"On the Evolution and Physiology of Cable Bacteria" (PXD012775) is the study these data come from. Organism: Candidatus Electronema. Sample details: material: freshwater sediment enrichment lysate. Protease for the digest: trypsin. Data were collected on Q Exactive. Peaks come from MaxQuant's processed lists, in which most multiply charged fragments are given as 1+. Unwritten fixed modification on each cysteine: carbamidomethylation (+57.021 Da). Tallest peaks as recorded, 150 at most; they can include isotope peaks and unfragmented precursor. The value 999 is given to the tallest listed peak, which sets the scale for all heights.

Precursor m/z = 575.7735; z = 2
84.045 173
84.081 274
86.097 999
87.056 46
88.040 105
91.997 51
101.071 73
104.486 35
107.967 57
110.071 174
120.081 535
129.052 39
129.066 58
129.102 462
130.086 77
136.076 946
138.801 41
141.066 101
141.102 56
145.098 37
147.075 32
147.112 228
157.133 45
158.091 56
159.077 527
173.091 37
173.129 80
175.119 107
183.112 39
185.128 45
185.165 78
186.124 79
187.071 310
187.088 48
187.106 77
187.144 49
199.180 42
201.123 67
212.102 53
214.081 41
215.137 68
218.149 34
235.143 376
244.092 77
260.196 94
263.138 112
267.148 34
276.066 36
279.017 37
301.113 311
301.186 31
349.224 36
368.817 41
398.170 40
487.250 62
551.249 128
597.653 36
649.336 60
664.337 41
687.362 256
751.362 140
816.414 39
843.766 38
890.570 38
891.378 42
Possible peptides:
- DAGGVSLADM[Oxidation]AK (near certain)
Chemical formula: C46H79N13O19S | Monoisotopic mass: 1149.5336 Da | Bond coverage: 8 of 11 | Precursor neutral mass: 1149.532 Da | Residues the ladder does not order: D1-A2, A8-M10
Fragment ions: immonium L/I 86.097 | a2 159.077 | y1-H2O 129.102 | b4 301.113 | b2 187.071 | immonium K-NH3 84.081 | y7-CH4SO 687.362 | y1 147.112 | y7 751.362 | y5 551.249 | a1 88.040 | b3 244.092 | y1-NH3 130.086 | y2-NH3 201.123 | y5-CH4SO 487.250 | y6 664.337 | y2 218.149 | y3-CH4SO 301.186